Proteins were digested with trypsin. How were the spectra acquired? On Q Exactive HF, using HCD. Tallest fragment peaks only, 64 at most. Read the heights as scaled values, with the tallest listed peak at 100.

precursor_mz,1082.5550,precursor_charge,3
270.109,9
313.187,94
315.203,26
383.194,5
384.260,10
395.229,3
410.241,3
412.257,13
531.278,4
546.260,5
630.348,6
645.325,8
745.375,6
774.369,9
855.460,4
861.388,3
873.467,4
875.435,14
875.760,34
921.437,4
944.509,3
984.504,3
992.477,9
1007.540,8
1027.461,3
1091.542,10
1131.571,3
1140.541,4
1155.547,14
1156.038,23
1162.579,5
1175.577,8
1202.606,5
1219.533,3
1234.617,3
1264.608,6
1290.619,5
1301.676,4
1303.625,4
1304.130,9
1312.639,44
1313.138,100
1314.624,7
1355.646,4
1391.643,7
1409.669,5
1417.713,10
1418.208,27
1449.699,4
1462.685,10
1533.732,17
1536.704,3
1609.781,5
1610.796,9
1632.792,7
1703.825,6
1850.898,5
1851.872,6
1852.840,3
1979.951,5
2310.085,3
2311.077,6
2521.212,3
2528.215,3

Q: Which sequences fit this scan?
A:
* AQLVPLPPSTYVEFAVAATDC[+57.0215]AAKDVTDPAK: 99%

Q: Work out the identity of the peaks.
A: 1313.138 [y25^2+ isotope], 313.187 [b3], 1312.639 [y25^2+], 1418.208 [y27^2+ isotope], 315.203 [y3], 1533.732 [y15], 412.257 [b4], 1417.713 [y27^2+], 1462.685 [y14], 384.260 [a4], 1304.130 [y25-NH3^2+], 645.325 [int PPSTYV], 1175.577 [y11], 1391.643 [y13], 1632.792 [y16], 630.348 [y6], 745.375 [y7], 1703.825 [y17], 383.194 [int PPST], 546.260 [int PPSTY], 1290.619 [y12], 1979.951 [y19], 1850.898 [y18], 531.278 [y5], 855.460 [y8-H2O], 1303.625 [y25-H2O^2+], 873.467 [y8], 944.509 [y9], 395.229 [b4-NH3]